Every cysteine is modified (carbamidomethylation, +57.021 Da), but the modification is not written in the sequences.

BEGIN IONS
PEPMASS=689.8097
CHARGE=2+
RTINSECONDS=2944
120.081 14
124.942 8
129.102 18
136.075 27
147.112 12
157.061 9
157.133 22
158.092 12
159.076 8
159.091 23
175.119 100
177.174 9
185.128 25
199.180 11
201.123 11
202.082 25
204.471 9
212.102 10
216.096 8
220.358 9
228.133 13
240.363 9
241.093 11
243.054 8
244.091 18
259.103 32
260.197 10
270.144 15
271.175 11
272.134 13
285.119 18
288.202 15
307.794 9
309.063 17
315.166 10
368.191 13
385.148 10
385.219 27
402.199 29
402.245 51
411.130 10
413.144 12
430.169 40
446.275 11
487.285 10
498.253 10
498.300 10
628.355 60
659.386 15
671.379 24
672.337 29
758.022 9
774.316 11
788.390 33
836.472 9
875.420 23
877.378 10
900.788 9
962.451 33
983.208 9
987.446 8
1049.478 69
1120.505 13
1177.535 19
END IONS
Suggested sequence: SNGASSSCPGWLR - 0.99
Formula: C56H87N19O20S
Monoisotopic mass: 1377.6095 Da
Precursor error: -3.4 ppm
Matched intensity: 41%
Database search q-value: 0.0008
Taxon: Homo sapiens
Peptide ends: one end was not made by the enzyme
Matched peaks:
175.119,y1
288.202,y2
628.355,y5
788.390,y6
875.420,y7
962.451,y8
1049.478,y9
1120.505,y10
1177.535,y11
202.082,b2
259.103,b3
158.092,y1-NH3
271.175,y2-NH3
241.093,b3-H2O
216.096,GAS internal
159.091,W immonium

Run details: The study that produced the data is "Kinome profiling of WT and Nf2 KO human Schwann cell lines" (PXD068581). Sample: Homo sapiens. Sample conditions: strain: hTERT ipn02.3 2lambda Schwann cell line; material: cultured Schwann cells; genotype: NF2 knockout; clone: NF2 knockout clone 3; medium: DMEM with 10% fetal bovine serum; extract: multiplexed kinase inhibitor bead (MIB) enrichment. Digestion: trypsin. Instrument: Q Exactive HF (fragmentation by HCD).